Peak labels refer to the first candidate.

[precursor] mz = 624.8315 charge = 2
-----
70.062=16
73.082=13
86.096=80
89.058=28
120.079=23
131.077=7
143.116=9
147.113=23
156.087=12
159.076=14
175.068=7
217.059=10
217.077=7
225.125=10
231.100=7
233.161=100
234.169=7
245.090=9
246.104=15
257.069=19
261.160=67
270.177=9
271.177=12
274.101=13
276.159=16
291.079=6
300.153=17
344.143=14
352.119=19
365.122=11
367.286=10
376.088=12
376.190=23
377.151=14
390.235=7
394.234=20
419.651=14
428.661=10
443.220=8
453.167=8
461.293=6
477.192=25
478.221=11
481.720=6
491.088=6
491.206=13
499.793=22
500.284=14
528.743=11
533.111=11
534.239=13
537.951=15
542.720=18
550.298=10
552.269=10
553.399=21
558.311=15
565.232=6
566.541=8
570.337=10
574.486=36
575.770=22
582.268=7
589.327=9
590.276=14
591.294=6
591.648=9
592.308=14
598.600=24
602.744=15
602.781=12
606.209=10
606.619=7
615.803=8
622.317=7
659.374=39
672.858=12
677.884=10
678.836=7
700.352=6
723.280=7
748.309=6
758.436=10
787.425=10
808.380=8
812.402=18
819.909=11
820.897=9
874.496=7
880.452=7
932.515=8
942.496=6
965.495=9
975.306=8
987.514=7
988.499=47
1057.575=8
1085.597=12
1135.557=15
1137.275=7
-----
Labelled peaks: 86.096 -> L/I immonium, 120.079 -> F immonium, 147.113 -> y1, 233.161 -> a2, 261.160 -> b2, 276.159 -> y2, 376.190 -> b3, 491.206 -> b4, 590.276 -> b5, 659.374 -> y6, 758.436 -> y7, 988.499 -> y9, 1135.557 -> y10
Sequence: LFDDVAAQLEK (99%)
PTMs: none | Chemical formula: C56H89N13O19 | Bonds covered: 7 of 10 | Protein match: Arginine and glutamate-rich protein 1 (L484_010951, W9RJ36) | Protein positions: 156-166 | Observed mass: 1247.648 Da

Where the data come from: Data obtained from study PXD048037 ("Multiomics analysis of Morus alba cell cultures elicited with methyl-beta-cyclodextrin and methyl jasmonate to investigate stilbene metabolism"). Source species: Morus alba. The sample: material: suspension culture cells; extract: total protein, phenol extraction, tryptic digest. The proteins were cleaved with trypsin. The measurements used 6550 iFunnel Q-TOF LC/MS as the mass spectrometer and CID for fragmentation.